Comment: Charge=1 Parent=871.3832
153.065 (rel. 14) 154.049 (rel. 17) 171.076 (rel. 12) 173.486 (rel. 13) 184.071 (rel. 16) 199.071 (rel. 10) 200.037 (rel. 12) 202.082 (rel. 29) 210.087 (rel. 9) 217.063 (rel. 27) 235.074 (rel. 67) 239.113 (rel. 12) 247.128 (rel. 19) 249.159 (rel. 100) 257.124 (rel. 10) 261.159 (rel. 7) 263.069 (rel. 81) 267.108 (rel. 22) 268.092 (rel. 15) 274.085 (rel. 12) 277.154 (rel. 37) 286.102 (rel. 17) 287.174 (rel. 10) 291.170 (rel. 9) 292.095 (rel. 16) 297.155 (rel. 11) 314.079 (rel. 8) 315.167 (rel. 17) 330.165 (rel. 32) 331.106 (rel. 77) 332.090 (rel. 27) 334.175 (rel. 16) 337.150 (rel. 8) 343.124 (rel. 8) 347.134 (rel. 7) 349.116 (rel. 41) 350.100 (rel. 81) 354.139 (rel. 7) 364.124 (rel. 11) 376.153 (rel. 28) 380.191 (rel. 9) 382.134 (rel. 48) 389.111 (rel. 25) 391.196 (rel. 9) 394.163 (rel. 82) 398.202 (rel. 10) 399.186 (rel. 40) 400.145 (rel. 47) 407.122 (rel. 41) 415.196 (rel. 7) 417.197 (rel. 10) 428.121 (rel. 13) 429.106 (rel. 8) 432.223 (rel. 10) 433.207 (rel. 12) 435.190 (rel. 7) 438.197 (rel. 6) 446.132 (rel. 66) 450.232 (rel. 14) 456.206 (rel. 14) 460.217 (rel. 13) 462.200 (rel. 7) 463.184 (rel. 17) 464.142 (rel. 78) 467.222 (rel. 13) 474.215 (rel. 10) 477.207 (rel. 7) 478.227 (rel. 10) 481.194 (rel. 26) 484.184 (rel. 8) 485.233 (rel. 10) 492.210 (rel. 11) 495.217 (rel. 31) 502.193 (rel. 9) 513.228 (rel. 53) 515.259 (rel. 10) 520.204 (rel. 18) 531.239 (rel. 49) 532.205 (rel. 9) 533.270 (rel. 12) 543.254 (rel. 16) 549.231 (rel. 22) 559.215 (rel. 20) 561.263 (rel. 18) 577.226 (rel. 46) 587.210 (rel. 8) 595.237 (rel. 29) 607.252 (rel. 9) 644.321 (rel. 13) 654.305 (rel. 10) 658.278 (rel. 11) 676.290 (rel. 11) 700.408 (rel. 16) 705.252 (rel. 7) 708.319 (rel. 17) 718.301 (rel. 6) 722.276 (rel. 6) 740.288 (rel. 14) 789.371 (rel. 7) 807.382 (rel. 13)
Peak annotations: 247.128 y2, 394.163 y3, 481.194 y4, 595.237 y6, 708.319 y7, 277.154 b2, 334.175 b3, 391.196 b4, 478.227 b5, 740.288 b7, 330.165 y3-CH4SO, 376.153 y3-H2O, 417.197 y4-CH4SO, 463.184 y4-H2O, 474.215 y5-CH4SO, 520.204 y5-H2O, 531.239 y6-CH4SO, 577.226 y6-H2O, 644.321 y7-CH4SO, 460.217 b5-H2O, 561.263 b6-CH4SO, 607.252 b6-H2O, 676.290 b7-CH4SO, 722.276 b7-H2O, 249.159 a2, 450.232 a5, 807.382 prec-CH4SO, 184.071 int(GGS-H2O), 202.082 int(GGS), 274.085 int(GSM[Oxidation]-H2O), 292.095 int(GSM[Oxidation]), 315.167 int(LGGS), 332.090 int(SM[Oxidation]D-H2O), 349.116 int(GGSM[Oxidation]), 350.100 int(SM[Oxidation]D), 407.122 int(GSM[Oxidation]D)
Putative peptide: YLGGSM[Oxidation]DL
Match confidence: almost certain
Next best: none
PTMs: oxidation on M6
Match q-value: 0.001
Organism: Homo sapiens
Residues the ladder does not order: none

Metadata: Species of origin: Homo sapiens. The peptides under study were measured in the absence of a protease digestion step. Run on Orbitrap Fusion.